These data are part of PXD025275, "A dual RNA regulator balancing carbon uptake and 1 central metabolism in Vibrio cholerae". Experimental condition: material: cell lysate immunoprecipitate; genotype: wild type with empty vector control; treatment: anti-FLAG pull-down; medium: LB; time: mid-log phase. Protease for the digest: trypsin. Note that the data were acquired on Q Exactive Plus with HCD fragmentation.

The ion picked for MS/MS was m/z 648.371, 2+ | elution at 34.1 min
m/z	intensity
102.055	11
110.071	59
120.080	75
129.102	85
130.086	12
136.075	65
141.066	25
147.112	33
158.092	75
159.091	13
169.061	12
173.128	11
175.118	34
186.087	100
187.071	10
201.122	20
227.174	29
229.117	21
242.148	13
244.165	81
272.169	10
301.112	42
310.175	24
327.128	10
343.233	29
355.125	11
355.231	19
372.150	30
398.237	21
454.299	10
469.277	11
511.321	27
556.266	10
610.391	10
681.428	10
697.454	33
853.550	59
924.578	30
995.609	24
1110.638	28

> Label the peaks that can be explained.
147.112 (y_1 +K), 244.165 (y_2 +P), 343.233 (y_3 +V), 697.454 (y_7), 853.550 (y_9 +GV), 924.578 (y_10 +A), 995.609 (y_11 +A), 1110.638 (y_12 +D), 186.087 (b_2 +NA), 301.112 (b_3 +D), 372.150 (b_4 +A), 129.102 (y_1-H2O), 130.086 (y_1-NH3), 169.061 (b_2-NH3), 355.125 (b_4-NH3), 158.092 (a_2), 187.071 (internal AD), 242.148 (internal VAA), 355.231 (internal AAVI)

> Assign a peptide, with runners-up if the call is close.
NADAAGVAAVIVPK, probability 99%

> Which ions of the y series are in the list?
y1, y2, y3, y7, y9, y10, y11 and y12.